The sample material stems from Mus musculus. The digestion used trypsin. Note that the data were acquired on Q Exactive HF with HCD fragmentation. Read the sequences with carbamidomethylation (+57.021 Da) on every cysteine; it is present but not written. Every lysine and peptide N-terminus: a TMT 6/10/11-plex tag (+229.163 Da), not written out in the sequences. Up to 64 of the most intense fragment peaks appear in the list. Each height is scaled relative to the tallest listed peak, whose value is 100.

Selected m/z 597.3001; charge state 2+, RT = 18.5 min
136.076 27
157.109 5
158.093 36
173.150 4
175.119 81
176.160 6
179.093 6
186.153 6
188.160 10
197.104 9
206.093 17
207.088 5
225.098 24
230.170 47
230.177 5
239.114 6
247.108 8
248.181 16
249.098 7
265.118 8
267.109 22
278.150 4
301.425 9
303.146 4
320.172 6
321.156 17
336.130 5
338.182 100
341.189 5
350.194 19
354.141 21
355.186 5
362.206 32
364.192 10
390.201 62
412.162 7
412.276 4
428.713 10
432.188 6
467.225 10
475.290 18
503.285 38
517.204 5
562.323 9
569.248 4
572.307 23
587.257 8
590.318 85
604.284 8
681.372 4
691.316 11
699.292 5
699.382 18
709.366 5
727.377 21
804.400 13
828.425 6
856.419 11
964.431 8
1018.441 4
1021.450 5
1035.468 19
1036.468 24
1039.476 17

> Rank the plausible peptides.
CISHEYR
Reliability: secure, 99%

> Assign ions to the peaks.
136.076 [imm Y], 157.109 [y1-H2O], 158.093 [y1-NH3], 175.119 [y1], 197.104 [SH-CO internal], 207.088 [SH-H2O internal], 225.098 [SH internal], 230.170 [tag ion], 239.114 [HE-CO internal], 249.098 [HE-H2O internal], 267.109 [HE internal], 320.172 [y2-H2O], 321.156 [y2-NH3], 336.130 [SHE-H2O internal], 338.182 [y2], 354.141 [SHE internal], 355.186 [b4-H2O++], 362.206 [a1], 364.192 [b4++], 390.201 [b1], 428.713 [b5++], 467.225 [y3], 475.290 [a2], 503.285 [b2], 517.204 [SHEY internal], 562.323 [a3], 572.307 [b3-H2O], 587.257 [y4-NH3], 590.318 [b3], 604.284 [y4], 691.316 [y5], 699.382 [a4], 709.366 [b4-H2O], 727.377 [b4], 804.400 [y6], 828.425 [a5], 856.419 [b5]

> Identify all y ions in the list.
y1, y2, y3, y4, y5 and y6.